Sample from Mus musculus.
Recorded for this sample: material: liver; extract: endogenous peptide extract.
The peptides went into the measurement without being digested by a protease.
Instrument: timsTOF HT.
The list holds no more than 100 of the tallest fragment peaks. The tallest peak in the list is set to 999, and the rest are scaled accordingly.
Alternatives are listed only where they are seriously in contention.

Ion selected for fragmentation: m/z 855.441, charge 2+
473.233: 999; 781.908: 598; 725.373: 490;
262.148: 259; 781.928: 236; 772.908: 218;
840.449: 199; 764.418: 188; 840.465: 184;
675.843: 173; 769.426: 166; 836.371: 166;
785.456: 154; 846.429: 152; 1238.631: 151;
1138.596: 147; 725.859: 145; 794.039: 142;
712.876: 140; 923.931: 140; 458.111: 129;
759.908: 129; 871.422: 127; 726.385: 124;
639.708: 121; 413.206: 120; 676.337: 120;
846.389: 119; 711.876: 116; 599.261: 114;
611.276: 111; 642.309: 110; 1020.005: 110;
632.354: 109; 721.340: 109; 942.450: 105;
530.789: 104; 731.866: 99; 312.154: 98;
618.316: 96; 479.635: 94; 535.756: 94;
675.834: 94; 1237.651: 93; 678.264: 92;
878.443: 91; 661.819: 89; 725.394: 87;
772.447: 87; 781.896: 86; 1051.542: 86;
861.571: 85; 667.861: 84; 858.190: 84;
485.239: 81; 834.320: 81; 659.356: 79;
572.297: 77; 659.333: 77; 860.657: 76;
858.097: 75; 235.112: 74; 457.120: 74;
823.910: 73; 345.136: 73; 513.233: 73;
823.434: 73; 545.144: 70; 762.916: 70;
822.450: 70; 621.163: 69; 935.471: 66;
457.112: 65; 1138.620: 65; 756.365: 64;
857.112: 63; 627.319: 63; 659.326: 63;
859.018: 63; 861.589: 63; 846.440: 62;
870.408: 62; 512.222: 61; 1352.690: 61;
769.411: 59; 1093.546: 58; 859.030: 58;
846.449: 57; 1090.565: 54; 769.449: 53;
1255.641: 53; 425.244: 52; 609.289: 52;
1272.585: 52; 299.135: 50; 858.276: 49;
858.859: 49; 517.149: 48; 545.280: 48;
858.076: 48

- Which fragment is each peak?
  y5 = 572.297, y6 +S = 659.326, y8 +PN = 870.408, y12 = 1237.651, y13 +D = 1352.690, b4 = 473.233, b7 +PAK = 769.426, b8 +A = 840.465, b10 +PN = 1051.542, b11 +S = 1138.596, b12(2+) +P = 618.316, b13(2+) +D = 675.834, b14(2+) +V = 725.373, b15(2+) +L = 781.908, y14-18(2+) = 731.866, b8-18 = 822.450, b8-17 = 823.434, b15-18(2+) = 772.908, parent-18(2+) = 846.429, int PNS = 299.135, int PDV = 312.154, int PDVL = 425.244, b13(2+) M+1 = 676.337

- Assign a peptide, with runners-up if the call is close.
  KTQDPAKAPNSPDVLE 99%

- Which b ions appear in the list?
  b4, b7, b8, b10, b11, b12, b13, b14 and b15.

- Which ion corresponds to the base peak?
  Identity of m/z 473.233: b4 - the first 4 residues (KTQD), charge 1+.

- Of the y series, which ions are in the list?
  y5, y6, y8, y12 and y13.

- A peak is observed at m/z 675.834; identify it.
  m/z 675.834 = b13(2+); the first 13 residues (KTQDPAKAPNSPD), charge 2+.